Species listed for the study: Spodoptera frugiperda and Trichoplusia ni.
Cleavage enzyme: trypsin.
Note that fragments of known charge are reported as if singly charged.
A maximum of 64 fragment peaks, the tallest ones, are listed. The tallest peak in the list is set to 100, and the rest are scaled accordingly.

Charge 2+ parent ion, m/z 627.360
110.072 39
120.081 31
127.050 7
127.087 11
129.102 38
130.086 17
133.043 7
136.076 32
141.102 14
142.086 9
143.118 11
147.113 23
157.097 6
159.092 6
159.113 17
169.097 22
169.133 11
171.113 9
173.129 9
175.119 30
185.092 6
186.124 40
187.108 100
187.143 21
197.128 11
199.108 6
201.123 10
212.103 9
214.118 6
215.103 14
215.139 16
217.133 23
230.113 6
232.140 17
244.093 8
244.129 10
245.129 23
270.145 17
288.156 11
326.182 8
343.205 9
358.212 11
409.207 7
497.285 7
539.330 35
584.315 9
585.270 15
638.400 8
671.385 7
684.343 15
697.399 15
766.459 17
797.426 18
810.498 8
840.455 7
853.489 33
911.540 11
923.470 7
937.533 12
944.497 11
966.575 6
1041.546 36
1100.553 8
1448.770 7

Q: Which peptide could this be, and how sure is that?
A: SVTLSGAVPVPAR (0.90)

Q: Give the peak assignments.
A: {"b2": 187.11, "y5": 539.33, "y9": 853.49, "y1": 175.12, "b2-H2O": 169.10, "y8": 766.46, "b3-H2O": 270.15, "a2": 159.11, "b3": 288.16, "y3": 343.21, "y3-NH3": 326.18, "y6": 638.40, "y10": 966.58}

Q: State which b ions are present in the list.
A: b2 and b3.

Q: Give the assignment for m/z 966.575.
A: For m/z 966.575, the assignment is y10: the last 10 residues (LSGAVPVPAR), charge 1+.